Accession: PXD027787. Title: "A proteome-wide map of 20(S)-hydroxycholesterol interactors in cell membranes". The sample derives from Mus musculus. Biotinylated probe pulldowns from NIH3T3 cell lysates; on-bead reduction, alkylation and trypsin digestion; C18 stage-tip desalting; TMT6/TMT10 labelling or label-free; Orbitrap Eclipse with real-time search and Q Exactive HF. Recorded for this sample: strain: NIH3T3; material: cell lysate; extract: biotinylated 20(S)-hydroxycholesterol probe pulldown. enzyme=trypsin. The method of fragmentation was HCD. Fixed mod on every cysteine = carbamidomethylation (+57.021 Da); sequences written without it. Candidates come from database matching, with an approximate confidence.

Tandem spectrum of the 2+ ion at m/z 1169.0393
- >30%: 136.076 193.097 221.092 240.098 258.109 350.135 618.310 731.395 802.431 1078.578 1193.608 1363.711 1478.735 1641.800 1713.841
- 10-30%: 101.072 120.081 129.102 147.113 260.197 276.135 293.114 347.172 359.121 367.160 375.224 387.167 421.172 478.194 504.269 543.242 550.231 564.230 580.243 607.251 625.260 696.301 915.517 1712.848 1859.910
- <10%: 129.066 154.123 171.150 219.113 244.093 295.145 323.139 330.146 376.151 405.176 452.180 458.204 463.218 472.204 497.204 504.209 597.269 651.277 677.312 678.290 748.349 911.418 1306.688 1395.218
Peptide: GYEQFAYDGLDYIALNEDLK
Estimated probability: 90%
Modifications: none
Mass error: -8.9 ppm
Matched intensity: 86%
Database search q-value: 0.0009
Measured neutral mass: 2336.064 Da
Peak identities: y1 (147.11) | y2 (260.20) | y3 (375.22) | y4 (504.27) | y5 (618.31) | y6 (731.40) | y7 (802.43) | y8 (915.52) | y9 (1078.58) | y10 (1193.61) | y11 (1306.69) | y12 (1363.71) | y13 (1478.74) | y14 (1641.80) | y15 (1712.85) | y16 (1859.91) | b2 (221.09) | b3 (350.14) | b4 (478.19) | b5 (625.26) | b6 (696.30) | y1-H2O (129.10) | b5-H2O (607.25) | b6-H2O (678.29) | a2 (193.10) | a5 (597.27) | int. FA (219.11) | int. EQ-H2O (240.10) | int. NE (244.09) | int. EQ (258.11) | int. QF (276.14) | int. YE (293.11) | int. QFA (347.17) | int. NED (359.12) | int. EQF-H2O (387.17) | int. EQF (405.18) | int. YEQ (421.17) | int. DYIA (463.22) | int. LNED (472.20) | int. FAYD (497.20) | immonium Q (101.07) | immonium F (120.08) | immonium Y (136.08) | y15 iso1 (1713.84)